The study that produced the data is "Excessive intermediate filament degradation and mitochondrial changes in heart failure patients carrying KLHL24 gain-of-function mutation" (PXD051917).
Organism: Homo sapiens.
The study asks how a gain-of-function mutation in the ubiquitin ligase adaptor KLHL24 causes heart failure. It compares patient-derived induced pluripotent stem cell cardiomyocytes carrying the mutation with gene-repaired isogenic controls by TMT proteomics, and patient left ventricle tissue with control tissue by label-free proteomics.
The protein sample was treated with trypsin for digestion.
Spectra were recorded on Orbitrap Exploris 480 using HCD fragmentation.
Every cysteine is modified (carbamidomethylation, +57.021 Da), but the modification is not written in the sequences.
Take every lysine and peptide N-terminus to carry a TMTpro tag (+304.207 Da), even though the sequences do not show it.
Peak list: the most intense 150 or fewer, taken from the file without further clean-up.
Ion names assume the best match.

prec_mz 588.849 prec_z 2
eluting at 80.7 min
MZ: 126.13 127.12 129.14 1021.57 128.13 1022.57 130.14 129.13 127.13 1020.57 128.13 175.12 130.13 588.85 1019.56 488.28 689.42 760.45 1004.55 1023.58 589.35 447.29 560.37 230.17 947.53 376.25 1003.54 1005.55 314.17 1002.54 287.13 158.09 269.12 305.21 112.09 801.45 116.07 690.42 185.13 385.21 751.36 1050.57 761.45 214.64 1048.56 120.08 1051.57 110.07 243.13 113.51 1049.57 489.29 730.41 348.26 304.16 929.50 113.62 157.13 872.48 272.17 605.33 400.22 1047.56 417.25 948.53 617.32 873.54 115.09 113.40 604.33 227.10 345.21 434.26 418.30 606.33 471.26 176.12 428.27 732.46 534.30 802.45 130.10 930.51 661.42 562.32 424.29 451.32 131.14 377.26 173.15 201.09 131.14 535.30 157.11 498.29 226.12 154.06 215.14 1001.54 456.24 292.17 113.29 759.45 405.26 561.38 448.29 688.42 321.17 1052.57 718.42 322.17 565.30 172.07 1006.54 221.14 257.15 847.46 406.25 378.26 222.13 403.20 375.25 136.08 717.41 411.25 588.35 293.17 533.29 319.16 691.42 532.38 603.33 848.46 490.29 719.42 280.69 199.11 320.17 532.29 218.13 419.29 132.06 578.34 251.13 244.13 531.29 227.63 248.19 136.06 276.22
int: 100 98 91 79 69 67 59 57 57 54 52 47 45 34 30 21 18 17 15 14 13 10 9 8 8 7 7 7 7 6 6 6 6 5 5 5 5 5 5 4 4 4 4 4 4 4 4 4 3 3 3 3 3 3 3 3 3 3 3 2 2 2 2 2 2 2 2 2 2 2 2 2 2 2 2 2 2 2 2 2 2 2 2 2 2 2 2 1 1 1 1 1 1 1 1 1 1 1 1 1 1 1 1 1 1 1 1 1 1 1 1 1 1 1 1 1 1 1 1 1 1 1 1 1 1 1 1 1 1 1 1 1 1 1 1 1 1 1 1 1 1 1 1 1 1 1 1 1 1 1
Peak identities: 175.12 is y1 +R | 304.16 is y2 +E | 417.25 is y3 +I | 488.28 is y4 +A | 617.32 is y5 +E | 730.41 is y6 +L | 801.45 is y7 +A | 376.25 is b1 +A | 447.29 is b2 +A | 560.37 is b3 +L | 689.42 is b4 +E | 760.45 is b5 +A | 873.54 is b6 +I | 157.11 is y1-H2O | 158.09 is y1-NH3 | 287.13 is y2-NH3 | 400.22 is y3-NH3 | 471.26 is y4-NH3 | 348.26 is a1 | 419.29 is a2 | 532.38 is a3 | 661.42 is a4 | 732.46 is a5 | 588.85 is precursor²⁺ | 314.17 is internal ALE | 385.21 is internal ALEA | 112.09 is R-NH3 immonium | 305.21 is tag ion | 126.13 is reporter ion | 127.12 is reporter ion | 127.13 is reporter ion | 128.13 is reporter ion | 128.13 is reporter ion | 129.13 is reporter ion | 129.14 is reporter ion | 130.13 is reporter ion | 130.14 is reporter ion | 131.14 is reporter ion | 131.14 is reporter ion | 176.12 is y1 isotope | 448.29 is b2 isotope | 489.29 is y4 isotope | 490.29 is y4 2nd isotope | 561.38 is b3 isotope | 589.35 is precursor²⁺ isotope | 690.42 is b4 isotope | 691.42 is b4 2nd isotope | 761.45 is b5 isotope | 802.45 is y7 isotope
Peptide call: AALEAIER (prob. 0.99)
Mods: only the fixed ones
Chemical formula: C45[13C]7H90N12[15N]2O16
Calculated monoisotopic mass: 1175.6835 Da
Intensity explained: 67%
Bonds covered: 7 of 7
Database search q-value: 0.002
Residues whose order the peaks leave open: none